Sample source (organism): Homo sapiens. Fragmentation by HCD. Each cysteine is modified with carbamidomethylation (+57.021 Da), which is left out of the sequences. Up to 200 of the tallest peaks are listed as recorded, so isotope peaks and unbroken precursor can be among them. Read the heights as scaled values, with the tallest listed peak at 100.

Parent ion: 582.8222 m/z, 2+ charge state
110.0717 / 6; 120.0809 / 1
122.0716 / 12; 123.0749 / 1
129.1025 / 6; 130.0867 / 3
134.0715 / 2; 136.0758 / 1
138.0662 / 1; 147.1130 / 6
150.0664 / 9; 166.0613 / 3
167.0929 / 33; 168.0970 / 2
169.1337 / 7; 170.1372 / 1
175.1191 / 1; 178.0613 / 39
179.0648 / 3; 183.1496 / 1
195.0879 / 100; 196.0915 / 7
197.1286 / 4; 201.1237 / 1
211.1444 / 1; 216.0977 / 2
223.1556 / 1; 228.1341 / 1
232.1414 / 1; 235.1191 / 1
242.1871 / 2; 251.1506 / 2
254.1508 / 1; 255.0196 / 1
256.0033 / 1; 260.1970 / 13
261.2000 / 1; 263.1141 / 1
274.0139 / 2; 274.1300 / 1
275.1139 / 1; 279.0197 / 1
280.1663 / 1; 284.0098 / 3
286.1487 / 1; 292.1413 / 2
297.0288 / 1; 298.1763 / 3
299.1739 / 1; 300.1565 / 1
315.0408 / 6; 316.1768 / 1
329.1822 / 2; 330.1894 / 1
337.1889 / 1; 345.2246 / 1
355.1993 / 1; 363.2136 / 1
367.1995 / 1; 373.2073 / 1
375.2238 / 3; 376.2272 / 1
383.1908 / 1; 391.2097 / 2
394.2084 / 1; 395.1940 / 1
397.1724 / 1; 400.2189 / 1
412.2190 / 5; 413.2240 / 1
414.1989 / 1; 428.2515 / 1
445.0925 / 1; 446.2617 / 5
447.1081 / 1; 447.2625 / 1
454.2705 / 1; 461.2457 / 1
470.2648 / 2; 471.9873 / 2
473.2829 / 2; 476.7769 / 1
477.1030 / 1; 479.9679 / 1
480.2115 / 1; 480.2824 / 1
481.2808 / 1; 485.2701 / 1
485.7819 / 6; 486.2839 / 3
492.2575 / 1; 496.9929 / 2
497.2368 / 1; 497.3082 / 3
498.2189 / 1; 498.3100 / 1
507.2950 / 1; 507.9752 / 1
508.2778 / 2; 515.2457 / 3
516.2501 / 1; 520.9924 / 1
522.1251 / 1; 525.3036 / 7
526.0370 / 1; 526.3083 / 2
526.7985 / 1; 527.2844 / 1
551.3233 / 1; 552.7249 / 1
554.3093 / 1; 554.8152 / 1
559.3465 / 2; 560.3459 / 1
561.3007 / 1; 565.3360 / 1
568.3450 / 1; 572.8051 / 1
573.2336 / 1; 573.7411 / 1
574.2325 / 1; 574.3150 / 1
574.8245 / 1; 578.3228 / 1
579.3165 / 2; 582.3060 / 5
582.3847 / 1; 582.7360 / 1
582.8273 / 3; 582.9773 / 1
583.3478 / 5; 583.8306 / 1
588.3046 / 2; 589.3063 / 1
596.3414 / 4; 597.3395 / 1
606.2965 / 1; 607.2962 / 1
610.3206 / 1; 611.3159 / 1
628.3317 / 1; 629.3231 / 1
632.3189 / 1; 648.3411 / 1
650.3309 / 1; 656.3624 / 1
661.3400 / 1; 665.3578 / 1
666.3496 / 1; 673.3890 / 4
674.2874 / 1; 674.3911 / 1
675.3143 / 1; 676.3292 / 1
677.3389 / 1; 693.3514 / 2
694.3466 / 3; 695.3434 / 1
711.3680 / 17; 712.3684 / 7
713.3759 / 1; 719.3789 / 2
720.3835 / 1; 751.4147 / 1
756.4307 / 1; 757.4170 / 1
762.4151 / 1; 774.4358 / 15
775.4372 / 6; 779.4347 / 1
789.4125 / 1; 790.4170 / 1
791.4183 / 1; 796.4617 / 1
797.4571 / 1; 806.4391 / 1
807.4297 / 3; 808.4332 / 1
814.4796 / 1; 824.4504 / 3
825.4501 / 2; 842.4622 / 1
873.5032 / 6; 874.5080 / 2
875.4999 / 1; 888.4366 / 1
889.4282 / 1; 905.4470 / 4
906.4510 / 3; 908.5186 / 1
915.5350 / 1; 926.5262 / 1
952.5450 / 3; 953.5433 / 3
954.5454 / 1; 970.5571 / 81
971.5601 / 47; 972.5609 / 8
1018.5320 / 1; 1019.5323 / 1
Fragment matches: 147.1130 y1 | 260.1970 y2 | 375.2238 y3 | 446.2617 y4 | 559.3465 y5 | 673.3890 y6 | 774.4358 y7 | 873.5032 y8 | 970.5571 y9 | 485.7819 y9(2+) | 554.3093 y10(2+) | 195.0879 b2 | 292.1413 b3 | 391.2097 b4 | 492.2575 b5 | 606.2965 b6 | 719.3789 b7 | 905.4470 b9 | 1018.5320 b10 | 129.1025 y1-18 | 130.0867 y1-17 | 242.1871 y2-18 | 428.2515 y4-18 | 656.3624 y6-17 | 756.4307 y7-18 | 952.5450 y9-18 | 476.7769 y9-18(2+) | 274.1300 b3-18 | 167.0929 a2 | 363.2136 a4 | 574.3150 p-17(2+) | 169.1337 PV-28 internal | 197.1286 PV internal | 201.1237 VT internal | 216.0977 TN internal | 228.1341 NL internal | 235.1191 HP internal | 280.1663 PVT-18 internal | 298.1763 PVT internal | 299.1739 NLA internal | 300.1565 LAD internal | 329.1822 TNL internal | 400.2189 TNLA internal | 412.2190 PVTN internal | 414.1989 NLAD internal | 525.3036 PVTNL internal | 596.3414 PVTNLA internal | 110.0717 imm. H | 168.0970 a2 isotope | 170.1372 PV-28 internal isotope | 196.0915 b2 isotope | 261.2000 y2 isotope | 376.2272 y3 isotope | 413.2240 PVTN internal isotope | 447.2625 y4 isotope | 486.2839 y9(2+) isotope | 526.3083 PVTNL internal isotope | 554.8152 y10(2+) isotope | 560.3459 y5 isotope | 597.3395 PVTNLA internal isotope | 607.2962 b6 isotope | 674.3911 y6 isotope | 720.3835 b7 isotope | 775.4372 y7 isotope | 874.5080 y8 isotope | 906.4510 b9 isotope | 953.5433 y9-18 isotope | 954.5454 y9-18 2nd isotope | 971.5601 y9 isotope | 972.5609 y9 2nd isotope | 1019.5323 b10 isotope
Peptide candidates:
#1 GHPVTNLADLK (confidence 0.99)
Mods: none; Molecular formula: C51H85N15O16; Theoretical neutral mass: 1163.6299 Da; Mass error: -0.0 ppm; Species: Homo sapiens